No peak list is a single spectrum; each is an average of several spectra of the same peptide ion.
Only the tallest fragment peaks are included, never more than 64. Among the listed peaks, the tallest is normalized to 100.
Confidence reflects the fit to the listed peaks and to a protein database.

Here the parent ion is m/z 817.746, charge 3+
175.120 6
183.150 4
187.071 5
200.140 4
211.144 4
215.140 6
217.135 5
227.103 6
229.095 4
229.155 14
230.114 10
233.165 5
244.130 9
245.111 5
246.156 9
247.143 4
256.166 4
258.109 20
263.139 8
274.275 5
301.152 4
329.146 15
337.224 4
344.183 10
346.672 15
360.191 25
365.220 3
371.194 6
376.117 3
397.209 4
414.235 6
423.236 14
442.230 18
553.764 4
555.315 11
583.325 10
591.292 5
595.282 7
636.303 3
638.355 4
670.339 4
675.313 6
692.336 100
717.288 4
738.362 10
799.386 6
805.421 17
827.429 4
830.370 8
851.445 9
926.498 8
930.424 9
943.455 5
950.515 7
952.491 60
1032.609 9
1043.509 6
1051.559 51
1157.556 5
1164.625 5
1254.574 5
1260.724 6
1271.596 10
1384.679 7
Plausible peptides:
1. ADAALLDEM(ox)INNIVFIPGDFTR 99%
Modified residues: oxidation on M9
Share of listed intensity explained: 60%
Bond coverage: 14 of 21
Ions assigned: 175.120 y1 | 183.150 int(IP-CO) | 187.071 b2 | 211.144 int(IP) | 229.095 int(NN) | 230.114 a3 | 247.143 int(VF) | 256.166 int(AAL) | 258.109 b3 | 301.152 a4 | 329.146 b4 | 346.672 y6++ | 371.194 int(DAAL) | 414.235 a5 | 423.236 y3 | 442.230 b5 | 555.315 b6 | 595.282 y5 | 670.339 b7 | 675.313 y6-NH3 | 692.336 y6 | 799.386 b8 | 805.421 y7 | 952.491 y8 | 1051.559 y9

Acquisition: The sample originates from Escherichia coli. The spectra were recorded with HCD fragmentation.